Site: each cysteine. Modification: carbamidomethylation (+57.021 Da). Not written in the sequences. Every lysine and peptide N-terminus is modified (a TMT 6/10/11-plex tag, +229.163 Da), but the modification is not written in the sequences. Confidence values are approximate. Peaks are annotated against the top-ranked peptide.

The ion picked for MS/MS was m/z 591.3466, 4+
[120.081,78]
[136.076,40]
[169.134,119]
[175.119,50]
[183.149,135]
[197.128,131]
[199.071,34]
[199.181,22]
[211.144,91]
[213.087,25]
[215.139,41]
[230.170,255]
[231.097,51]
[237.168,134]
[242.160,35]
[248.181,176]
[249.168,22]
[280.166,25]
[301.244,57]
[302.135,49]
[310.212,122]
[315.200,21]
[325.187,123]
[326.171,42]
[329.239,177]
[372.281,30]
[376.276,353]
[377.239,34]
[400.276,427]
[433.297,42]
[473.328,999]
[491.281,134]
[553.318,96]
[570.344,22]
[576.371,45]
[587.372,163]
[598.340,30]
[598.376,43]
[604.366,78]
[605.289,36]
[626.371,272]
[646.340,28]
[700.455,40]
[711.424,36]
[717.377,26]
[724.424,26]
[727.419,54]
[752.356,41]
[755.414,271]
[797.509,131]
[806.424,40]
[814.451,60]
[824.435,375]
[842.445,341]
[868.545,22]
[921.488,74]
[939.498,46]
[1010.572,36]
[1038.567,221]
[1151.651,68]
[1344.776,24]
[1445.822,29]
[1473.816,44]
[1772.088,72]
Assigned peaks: internal PV-CO at 169.134, internal PL-CO at 183.149, internal PV at 197.128, internal PL at 211.144, internal TE-H2O at 213.087, internal LT at 215.139, tag ion at 230.170, internal TE at 231.097, y2++ at 237.168, a1 at 301.244, internal TEA at 302.135, internal PVL at 310.212, internal PLN at 325.187, b1 at 329.239, a2 at 372.281, y1 at 376.276, b2 at 400.276, y2 at 473.328, y3-NH3 at 570.344, y3 at 587.372, a4 at 598.376, b4 at 626.371, y4 at 700.455, a5 at 727.419, b5 at 755.414, y5 at 797.509, a6 at 814.451, b6-H2O at 824.435, b6 at 842.445, y6 at 868.545, b7-H2O at 921.488, b7 at 939.498, a8 at 1010.572, b8 at 1038.567, b9 at 1151.651
Top candidate: VAPEESPVLLTEAPLNPK
Chance of being right: 99%
Modifications: only the fixed ones; Elemental formula: C102[13C]8H182N22[15N]2O32; Precursor mass error: +0.5 ppm; Bond coverage: 14 of 17; Observed mass: 2361.357 Da; Stretches of unproven order: P3-E4, L10-E12

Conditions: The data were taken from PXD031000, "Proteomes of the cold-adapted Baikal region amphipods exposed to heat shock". Proteolysis was carried out with trypsin. Mass spectrometer: Q Exactive. Charge deconvolution was applied to those fragments whose charge was readable.